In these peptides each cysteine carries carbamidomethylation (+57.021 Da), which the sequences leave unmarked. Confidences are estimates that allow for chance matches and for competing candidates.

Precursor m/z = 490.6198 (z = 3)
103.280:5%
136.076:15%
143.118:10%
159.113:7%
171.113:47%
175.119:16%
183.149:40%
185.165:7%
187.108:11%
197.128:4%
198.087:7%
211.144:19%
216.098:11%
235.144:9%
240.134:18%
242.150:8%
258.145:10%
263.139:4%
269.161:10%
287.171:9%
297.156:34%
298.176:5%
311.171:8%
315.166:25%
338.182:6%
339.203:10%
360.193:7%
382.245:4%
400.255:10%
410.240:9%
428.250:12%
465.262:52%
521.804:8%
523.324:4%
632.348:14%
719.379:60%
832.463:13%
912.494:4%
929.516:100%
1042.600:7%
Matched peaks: a2 143.118; internal SV-CO 159.113; b2 171.113; y1 175.119; internal IP-CO 183.149; internal SV 187.108; internal NT-H2O 198.087; internal IP 211.144; internal NT 216.098; internal ASV-H2O 240.134; b3 242.150; internal ASV 258.145; internal PIS 298.176; b4-H2O 311.171; internal GASV 315.166; y7++ 360.193; a5 400.255; b5-H2O 410.240; b5 428.250; y9++ 465.262; y10++ 521.804; b6-H2O 523.324; y6 632.348; y7 719.379; y8 832.463; y9-NH3 912.494; y9 929.516; y10 1042.600
Sequence: IGASVIPISGGNTKR, probability 99%
Modified residues: none; Molecular formula: C63H112N20O20; Monoisotopic mass: 1468.8362 Da; Precursor error: +0.9 ppm; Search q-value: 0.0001; Protein's organism: Acetivibrio thermocellus; Neutral mass: 1468.838 Da

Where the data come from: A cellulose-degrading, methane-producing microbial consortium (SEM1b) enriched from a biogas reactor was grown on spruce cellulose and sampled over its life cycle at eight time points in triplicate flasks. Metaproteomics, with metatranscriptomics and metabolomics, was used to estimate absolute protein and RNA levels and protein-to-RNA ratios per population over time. Sample conditions: organism: SEM1b microbial consortium (Ruminiclostridium thermocellum, Coprothermobacter proteolyticus, Methanothermobacter thermautotrophicus and others); material: cells from culture; medium: spruce cellulose medium; time: 23 h. enzyme=trypsin. Precursors were fragmented using HCD; instrument: Q Exactive.